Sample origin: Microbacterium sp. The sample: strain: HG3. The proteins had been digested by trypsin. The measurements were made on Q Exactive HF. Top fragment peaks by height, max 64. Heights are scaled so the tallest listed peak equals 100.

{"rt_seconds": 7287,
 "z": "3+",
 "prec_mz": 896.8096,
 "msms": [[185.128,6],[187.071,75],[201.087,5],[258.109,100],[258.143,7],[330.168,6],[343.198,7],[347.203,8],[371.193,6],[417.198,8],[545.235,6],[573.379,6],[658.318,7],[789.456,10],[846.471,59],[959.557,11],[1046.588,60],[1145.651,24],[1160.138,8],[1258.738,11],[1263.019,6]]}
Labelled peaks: 258.109 [b3], 187.071 [b2], 1046.588 [y10], 846.471 [y8], 1145.651 [y11], 1258.738 [y12], 959.557 [y9], 789.456 [y7], 417.198 [int STLD], 347.203 [y3], 258.143 [int SLG], 343.198 [y6-NH3²⁺], 371.193 [b4], 185.128 [int AL], 545.235 [int WDDK], 573.379 [y5], 330.168 [int TLD], 201.087 [int EA]
Proposed peptide: GEALSTLDVWDDKLVSLGSEIITAR
Confidence in the match: 90%
Other candidates: none in contention
Chemical formula: C118H194N30O41
Calculated mass: 2687.4018 Da
Precursor mass error: +1.9 ppm
Matched intensity: 95%
Backbone bonds with an ion: 11 of 24
Precursor neutral mass: 2687.407 Da
Stretches of unproven order: G1-E2, S5-K13, S19-E20, T23-R25